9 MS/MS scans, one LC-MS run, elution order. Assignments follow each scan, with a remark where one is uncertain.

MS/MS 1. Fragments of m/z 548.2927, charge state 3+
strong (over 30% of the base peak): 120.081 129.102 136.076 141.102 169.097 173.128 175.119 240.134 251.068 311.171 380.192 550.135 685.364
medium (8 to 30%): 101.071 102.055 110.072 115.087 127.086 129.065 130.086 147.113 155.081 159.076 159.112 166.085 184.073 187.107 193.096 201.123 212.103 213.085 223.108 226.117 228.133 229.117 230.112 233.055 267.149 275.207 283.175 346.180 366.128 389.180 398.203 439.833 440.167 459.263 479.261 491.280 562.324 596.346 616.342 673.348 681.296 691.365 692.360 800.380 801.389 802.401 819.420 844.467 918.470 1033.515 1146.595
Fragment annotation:
* 101.071 = Imm-Q
* 102.055 = Imm-E
* 129.102 = y1-H2O
* 130.086 = y1-NH3
* 141.102 = a2
* 147.113 = y1
* 169.097 = b2
* 187.107 = y3-NH3^2+
* 212.103 = int. AAS-H2O
* 230.112 = int. AAS
* 240.134 = b3
* 275.207 = y2
* 283.175 = a4
* 311.171 = b4
* 346.180 = y6^2+
* 380.192 = b5-H2O
* 398.203 = b5
* 479.261 = b6-H2O
* 491.280 = y4
* 562.324 = y5
* 673.348 = y6-H2O
* 691.365 = y6
* 802.401 = y7-NH3
* 819.420 = y7
* 1033.515 = y9
* 1146.595 = y10
Possible peptides:
#1 [Delta:H(2)C(2)]-AAAASVLDVQEATDKK, probability 90%
Species: Chlorella vulgaris
Observed mass: 1641.856 Da

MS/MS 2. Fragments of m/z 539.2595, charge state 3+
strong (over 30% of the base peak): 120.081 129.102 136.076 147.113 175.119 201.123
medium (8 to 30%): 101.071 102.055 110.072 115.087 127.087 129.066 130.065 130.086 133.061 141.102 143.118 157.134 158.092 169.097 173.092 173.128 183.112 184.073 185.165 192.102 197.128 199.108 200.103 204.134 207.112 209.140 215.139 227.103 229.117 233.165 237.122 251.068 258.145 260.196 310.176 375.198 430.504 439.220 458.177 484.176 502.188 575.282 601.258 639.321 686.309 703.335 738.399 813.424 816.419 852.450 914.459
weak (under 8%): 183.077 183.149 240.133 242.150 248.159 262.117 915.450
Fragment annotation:
* 101.071 = Imm-Q
* 102.055 = Imm-E
* 158.092 = y1-NH3
* 175.119 = y1
* 375.198 = y3
* 484.176 = b5-H2O
* 502.188 = b5
* 575.282 = y5
* 601.258 = b6
* 686.309 = y6-NH3
* 703.335 = y6
* 816.419 = y7
Possible peptides:
#1 [Carbamidomethyl]-DNGSAVAQLQAEAER, probability 65%
#2 something unlisted, probability 35%
Observed mass: 1614.757 Da

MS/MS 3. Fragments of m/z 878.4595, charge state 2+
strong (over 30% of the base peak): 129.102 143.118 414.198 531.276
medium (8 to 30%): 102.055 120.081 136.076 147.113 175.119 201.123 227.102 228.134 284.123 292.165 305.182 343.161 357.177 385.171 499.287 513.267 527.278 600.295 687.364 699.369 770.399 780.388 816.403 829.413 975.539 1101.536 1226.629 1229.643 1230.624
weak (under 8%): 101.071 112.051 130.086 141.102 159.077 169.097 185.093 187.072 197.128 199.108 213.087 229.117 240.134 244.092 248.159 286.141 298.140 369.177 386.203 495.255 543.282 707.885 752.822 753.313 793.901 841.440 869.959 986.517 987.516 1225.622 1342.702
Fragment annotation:
* 102.055 = Imm-E
* 129.102 = y1-H2O
* 130.086 = y1-NH3
* 143.118 = a1
* 147.113 = y1
* 159.077 = int. GT
* 187.072 = int. DA
* 197.128 = int. VP
* 199.108 = int. PE-CO
* 201.123 = int. VE-CO
* 227.102 = int. PE
* 228.134 = b2
* 229.117 = int. VE
* 244.092 = int. GDA
* 248.159 = y2
* 284.123 = int. PEG
* 286.141 = int. DAV
* 305.182 = y3
* 343.161 = b3
* 357.177 = int. GDAI
* 385.171 = int. PEGT
* 386.203 = a4
* 414.198 = b4
* 499.287 = a5
* 513.267 = y5-H2O
* 527.278 = b5
* 531.276 = y5
* 687.364 = y7
* 770.399 = b7
* 816.403 = y8
* 841.440 = b8
* 869.959 = precursor-NH3^2+
* 986.517 = y10
* 1101.536 = y11
* 1225.622 = b12
* 1226.629 = b12 M+1
* 1229.643 = y12
* 1342.702 = y13
Possible peptides:
#1 [Carbamidomethyl]-IGDAIKDAVEGVPEGTK, probability 75%
#2 something unlisted, probability 25%
Observed mass: 1754.904 Da

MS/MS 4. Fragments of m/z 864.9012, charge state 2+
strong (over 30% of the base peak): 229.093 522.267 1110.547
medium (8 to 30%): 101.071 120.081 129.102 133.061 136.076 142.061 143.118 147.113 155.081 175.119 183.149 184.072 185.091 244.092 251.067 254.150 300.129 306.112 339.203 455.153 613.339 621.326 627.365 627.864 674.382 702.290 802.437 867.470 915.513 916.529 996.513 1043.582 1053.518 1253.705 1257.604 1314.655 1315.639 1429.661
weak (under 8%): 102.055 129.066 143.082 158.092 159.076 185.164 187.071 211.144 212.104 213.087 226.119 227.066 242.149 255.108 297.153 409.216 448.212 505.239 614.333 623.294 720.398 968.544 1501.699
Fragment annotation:
* 102.055 = Imm-E
* 120.081 = Imm-F
* 136.076 = Imm-Y
* 158.092 = y1-NH3
* 159.076 = int. AD-CO
* 175.119 = y1
* 185.091 = int. PS
* 187.071 = int. AD
* 229.093 = b2
* 244.092 = int. ADG
* 300.129 = b3
* 455.153 = b5-NH3
* 505.239 = y4-NH3
* 522.267 = y4
* 621.326 = y5
* 720.398 = y6
* 867.470 = y7
* 996.513 = y8
* 1053.518 = y9
* 1110.547 = y10
* 1257.604 = y11
* 1314.655 = y12
* 1429.661 = y13
Possible peptides:
#1 [Carbamidomethyl]-GNADGFGGEFVVPSYR, probability 70%
#2 something unlisted, probability 30%
Observed mass: 1727.788 Da

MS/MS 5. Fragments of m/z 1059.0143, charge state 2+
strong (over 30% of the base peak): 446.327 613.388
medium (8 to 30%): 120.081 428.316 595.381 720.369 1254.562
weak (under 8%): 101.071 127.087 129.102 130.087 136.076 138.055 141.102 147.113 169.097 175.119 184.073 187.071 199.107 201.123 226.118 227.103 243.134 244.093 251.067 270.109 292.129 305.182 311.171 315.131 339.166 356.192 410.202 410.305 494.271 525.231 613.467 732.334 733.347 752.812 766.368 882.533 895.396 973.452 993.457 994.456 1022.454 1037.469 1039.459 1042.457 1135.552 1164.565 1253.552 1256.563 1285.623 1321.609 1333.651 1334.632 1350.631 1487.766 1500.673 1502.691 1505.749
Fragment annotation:
* 101.071 = a1
* 129.102 = y1-H2O
* 130.087 = y1-NH3
* 147.113 = y1
* 201.123 = y2-NH3
* 305.182 = y3
* 339.166 = b3-NH3
* 356.192 = b3
* 410.202 = b4-NH3
* 525.231 = b5-NH3
* 766.368 = b7-NH3
* 1022.454 = y10
* 1135.552 = y11
* 1334.632 = y13
Possible peptides:
#1 QNLADQIAQLN[Deamidated]AAMDDVSAK, probability 50%
#2 something unlisted, probability 50%
Observed mass: 2116.014 Da

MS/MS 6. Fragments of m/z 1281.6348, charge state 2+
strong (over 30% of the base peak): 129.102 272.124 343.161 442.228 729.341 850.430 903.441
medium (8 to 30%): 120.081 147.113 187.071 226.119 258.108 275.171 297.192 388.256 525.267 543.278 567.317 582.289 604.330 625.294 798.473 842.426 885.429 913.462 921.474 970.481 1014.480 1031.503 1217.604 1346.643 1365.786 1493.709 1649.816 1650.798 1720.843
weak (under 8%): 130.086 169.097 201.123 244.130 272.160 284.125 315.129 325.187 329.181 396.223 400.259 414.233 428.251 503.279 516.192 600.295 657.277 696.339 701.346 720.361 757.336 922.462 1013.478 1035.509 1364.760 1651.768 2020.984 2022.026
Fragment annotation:
* 120.081 = Imm-F
* 129.102 = a1
* 130.086 = y1-NH3
* 147.113 = y1
* 187.071 = int. DA
* 201.123 = y2-NH3
* 226.119 = int. QP
* 244.130 = a2
* 272.124 = b2
* 272.160 = int. AVT
* 275.171 = y3
* 325.187 = int. VQP
* 329.181 = int. AVTG
* 343.161 = b3
* 388.256 = y4
* 414.233 = a4
* 442.228 = b4
* 503.279 = y5
* 516.192 = int. PSDTD
* 525.267 = b5-H2O
* 543.278 = b5
* 582.289 = b6-H2O
* 600.295 = b6
* 604.330 = y6
* 701.346 = y7-H2O
* 729.341 = b7
* 842.426 = b8
* 885.429 = y9-H2O
* 903.441 = y9
* 913.462 = b9
* 970.481 = b10
* 1014.480 = y10-NH3
* 1031.503 = y10
* 1217.604 = y12
* 1346.643 = y13
* 1493.709 = y14
* 1720.843 = y17
Possible peptides:
#1 [Carbamidomethyl]-VDAVTGEIAGVFESVQPSDTDLGAK, probability 75%
#2 something unlisted, probability 25%
Observed mass: 2561.255 Da

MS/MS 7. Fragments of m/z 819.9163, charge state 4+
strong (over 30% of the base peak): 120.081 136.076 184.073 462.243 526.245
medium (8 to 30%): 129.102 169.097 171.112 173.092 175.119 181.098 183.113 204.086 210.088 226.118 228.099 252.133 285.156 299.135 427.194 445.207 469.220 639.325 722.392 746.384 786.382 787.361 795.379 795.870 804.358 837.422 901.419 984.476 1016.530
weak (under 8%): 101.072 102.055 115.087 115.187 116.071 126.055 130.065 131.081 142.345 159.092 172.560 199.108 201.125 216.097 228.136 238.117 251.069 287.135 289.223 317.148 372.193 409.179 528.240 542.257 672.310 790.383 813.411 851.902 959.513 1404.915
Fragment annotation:
* 101.072 = Imm-Q
* 120.081 = Imm-F
* 131.081 = a2
* 136.076 = Imm-Y
* 169.097 = int. PA
* 171.112 = int. GL
* 173.092 = int. TA
* 175.119 = y1
* 181.098 = int. PT-H2O
* 183.113 = int. SL-H2O
* 199.108 = int. PT
* 201.125 = int. SL
* 216.097 = int. TN
* 226.118 = int. QP
* 228.099 = b3-H2O
* 228.136 = int. LN
* 285.156 = int. LNG
* 287.135 = int. SAQ
* 299.135 = b4-H2O
* 317.148 = b4
* 427.194 = b5-H2O
* 445.207 = b5
* 462.243 = y4-CH4SO
* 469.220 = y3
* 526.245 = y4
* 542.257 = b6
* 639.325 = y5
* 786.382 = y6
* 795.379 = y14^2+
* 813.411 = b9
* 837.422 = y7-CH4SO
* 851.902 = y15^2+
* 901.419 = y7
Possible peptides:
#1 GTSAQPASLYLSLNGLLPTATNGFDFLGFM[Oxidation]R isolated at M+1, probability 80%
#2 GTSAQPASLYLSLN[Deamidated]GLLPTATNGFDFLGFM[Oxidation]R, probability 10%
#3 something unlisted, probability 10%
Deamidation and a 13C precursor both add about 1 Da.
Observed mass: 3275.636 Da (M+1 peak)

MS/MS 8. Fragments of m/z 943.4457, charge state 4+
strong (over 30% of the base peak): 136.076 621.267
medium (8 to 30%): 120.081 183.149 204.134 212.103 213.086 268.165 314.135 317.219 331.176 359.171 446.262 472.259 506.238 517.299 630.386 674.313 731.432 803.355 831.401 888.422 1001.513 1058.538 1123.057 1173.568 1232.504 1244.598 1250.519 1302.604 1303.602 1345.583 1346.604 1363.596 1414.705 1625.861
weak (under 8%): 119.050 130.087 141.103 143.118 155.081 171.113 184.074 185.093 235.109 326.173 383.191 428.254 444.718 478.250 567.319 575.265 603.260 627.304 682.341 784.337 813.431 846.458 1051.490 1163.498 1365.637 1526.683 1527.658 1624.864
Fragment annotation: nothing assigned
Possible peptides: no peptide assigned
Observed mass: 3769.754 Da

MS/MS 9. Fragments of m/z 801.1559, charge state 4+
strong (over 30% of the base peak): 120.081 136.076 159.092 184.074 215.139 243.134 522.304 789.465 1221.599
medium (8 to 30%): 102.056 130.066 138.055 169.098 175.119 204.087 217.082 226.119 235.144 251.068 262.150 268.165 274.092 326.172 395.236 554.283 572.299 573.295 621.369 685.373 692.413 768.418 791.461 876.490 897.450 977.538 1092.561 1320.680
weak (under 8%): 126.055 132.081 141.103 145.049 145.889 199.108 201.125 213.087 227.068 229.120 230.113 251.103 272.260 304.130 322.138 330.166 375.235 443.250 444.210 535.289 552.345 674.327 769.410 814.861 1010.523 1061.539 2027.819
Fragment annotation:
* 102.056 = Imm-E
* 120.081 = Imm-F
* 136.076 = Imm-Y
* 141.103 = int. PA-CO
* 159.092 = Imm-W
* 169.098 = int. PA
* 175.119 = y1
* 201.125 = int. IS
* 213.087 = int. PD
* 215.139 = a2
* 217.082 = int. SE
* 229.120 = int. DL
* 243.134 = b2
* 251.103 = int. SY
* 262.150 = y2
* 268.165 = int. PAV
* 304.130 = int. YSA-H2O
* 322.138 = int. YSA
* 326.172 = int. LPD
* 330.166 = int. EIS
* 375.235 = y3
* 395.236 = y7^2+
* 443.250 = b4
* 522.304 = y4
* 554.283 = b5-H2O
* 572.299 = b5
* 621.369 = y5
* 685.373 = b6
* 692.413 = y6
* 789.465 = y7
* 876.490 = y8
* 897.450 = b8
* 977.538 = y9
* 1010.523 = b9
* 1092.561 = y10
* 1221.599 = y11
* 1320.680 = y12
Possible peptides:
#1 IEISELPDLLWSYSAYVEDTSPAVFISR isolated at M+1, probability 99%
Species: Chlorella vulgaris
Observed mass: 3200.594 Da (M+1 peak)

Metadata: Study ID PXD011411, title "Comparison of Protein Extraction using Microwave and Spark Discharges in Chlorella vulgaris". The sample was sourced from Chlorella vulgaris. Recorded for this sample: material: whole cells; treatment: spark discharge; extract: pellet; time: directly processed. The digest was prepared with trypsin. Spectra from Q Exactive, fragmentation method HCD.